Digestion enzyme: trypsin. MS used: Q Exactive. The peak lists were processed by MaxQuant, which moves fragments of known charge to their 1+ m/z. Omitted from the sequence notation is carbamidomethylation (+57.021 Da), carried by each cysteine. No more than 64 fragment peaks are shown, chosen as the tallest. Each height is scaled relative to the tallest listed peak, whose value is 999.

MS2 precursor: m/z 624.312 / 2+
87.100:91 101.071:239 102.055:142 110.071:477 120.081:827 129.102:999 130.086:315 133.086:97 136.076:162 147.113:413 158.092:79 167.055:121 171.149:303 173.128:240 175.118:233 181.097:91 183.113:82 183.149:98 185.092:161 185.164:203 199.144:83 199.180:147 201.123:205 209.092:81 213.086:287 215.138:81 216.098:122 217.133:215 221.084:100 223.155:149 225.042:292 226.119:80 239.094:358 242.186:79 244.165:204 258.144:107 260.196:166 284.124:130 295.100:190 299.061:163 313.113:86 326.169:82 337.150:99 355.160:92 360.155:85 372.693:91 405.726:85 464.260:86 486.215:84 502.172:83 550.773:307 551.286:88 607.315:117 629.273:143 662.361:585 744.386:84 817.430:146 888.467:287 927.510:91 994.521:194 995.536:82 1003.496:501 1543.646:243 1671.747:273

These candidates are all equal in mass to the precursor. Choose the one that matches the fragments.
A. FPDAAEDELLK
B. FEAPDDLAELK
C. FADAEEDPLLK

A, FPDAAEDELLK.

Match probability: 0.99
Matched peaks:
* 102.055 = immonium E
* 120.081 = immonium F
* 129.102 = y1-18
* 130.086 = y1-17
* 147.113 = y1
* 217.133 = a2
* 242.186 = y2-18
* 260.196 = y2
* 284.124 = int. PDA
* 355.160 = int. PDAA
* 360.155 = b3
* 550.773 = y10^2
* 817.430 = y7
* 888.467 = y8
* 1003.496 = y9